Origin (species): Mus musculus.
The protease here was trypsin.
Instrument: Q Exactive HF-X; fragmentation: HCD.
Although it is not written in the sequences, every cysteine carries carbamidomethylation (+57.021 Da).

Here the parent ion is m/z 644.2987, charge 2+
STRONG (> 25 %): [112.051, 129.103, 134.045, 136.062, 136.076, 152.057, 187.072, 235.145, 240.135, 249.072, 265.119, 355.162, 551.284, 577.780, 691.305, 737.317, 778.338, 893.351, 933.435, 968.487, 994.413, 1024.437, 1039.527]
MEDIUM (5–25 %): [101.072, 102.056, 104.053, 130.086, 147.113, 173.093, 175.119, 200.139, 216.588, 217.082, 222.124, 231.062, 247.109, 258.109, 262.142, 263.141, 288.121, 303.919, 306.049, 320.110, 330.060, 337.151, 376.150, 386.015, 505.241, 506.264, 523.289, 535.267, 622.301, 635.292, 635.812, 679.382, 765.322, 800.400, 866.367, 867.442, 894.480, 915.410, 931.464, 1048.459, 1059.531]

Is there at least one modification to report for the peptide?
Yes, specifically cyclisation to pyroglutamate on the N-terminus.

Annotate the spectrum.
- 134.045: y1 +D
- 249.072: y2 +D
- 320.110: y3 +A
- 737.317: y7
- 933.435: y9 +PV
- 1048.459: y10 +D
- 240.135: b2 +(-17.03)-QK
- 355.162: b3 +D
- 551.284: b5 +PV
- 679.382: b6 +K
- 867.442: b8 +GM
- 968.487: b9 +T
- 1039.527: b10 +A
- 577.780: b11++ +D
- 231.062: y2-H2O
- 222.124: b2-H2O
- 337.151: b3-H2O
- 523.289: a5
- 635.292: precursor-H2O++
- 288.121: int(TAD)
- 101.072: immonium Q
- 104.053: immonium M

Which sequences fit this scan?
(-17.03)-QKDPVKGMTADD, probability 0.99
Apparently also in the isolation window: EYTDSGEGWDK (2+), giving y1 147.113, y2 262.142, y4 505.241, y6 691.305, y7 778.338, y9 994.413